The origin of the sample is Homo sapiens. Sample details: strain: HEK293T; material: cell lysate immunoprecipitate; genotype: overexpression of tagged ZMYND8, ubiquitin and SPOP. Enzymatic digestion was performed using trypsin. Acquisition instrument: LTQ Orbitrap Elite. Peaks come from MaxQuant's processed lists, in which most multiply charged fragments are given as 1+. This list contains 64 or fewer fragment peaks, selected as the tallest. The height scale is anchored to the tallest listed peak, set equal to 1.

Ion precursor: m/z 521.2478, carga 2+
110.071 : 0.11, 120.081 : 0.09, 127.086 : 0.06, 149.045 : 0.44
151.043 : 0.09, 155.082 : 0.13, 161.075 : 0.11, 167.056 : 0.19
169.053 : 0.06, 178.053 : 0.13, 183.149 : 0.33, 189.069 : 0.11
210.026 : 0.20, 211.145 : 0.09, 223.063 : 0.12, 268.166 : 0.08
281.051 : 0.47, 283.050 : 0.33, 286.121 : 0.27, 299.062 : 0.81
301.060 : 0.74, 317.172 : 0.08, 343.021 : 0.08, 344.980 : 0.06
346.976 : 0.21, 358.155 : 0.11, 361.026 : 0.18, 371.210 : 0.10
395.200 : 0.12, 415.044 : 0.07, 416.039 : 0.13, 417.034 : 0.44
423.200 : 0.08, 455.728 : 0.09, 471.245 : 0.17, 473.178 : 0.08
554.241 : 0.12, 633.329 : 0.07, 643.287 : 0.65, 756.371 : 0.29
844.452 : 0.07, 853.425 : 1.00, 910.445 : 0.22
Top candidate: MGPLGLDHMA (almost certain)
Molecular formula: C44H72N12O13S2
Precursor mass error: +2.6 ppm
Intensity explained: 34%
Cleavages seen: 6 of 9
Measured neutral mass: 1040.481 Da
Termini: one end was not made by the enzyme
Order not fixed by the main ion series: G5-L6, H8-A10
Identified fragments:
| m/z | ion |
|---|---|
| 853.425 | y8+ |
| 643.287 | y6+ |
| 756.371 | y7+ |
| 286.121 | b3+ |
| 910.445 | y9+ |
| 189.069 | b2+ |
| 161.075 | a2+ |
| 358.155 | y3+ |
| 110.071 | H immonium |
| 455.728 | y9++ |
| 473.178 | y4+ |
| 423.200 | internal-GLDH |
| 268.166 | internal-GPL |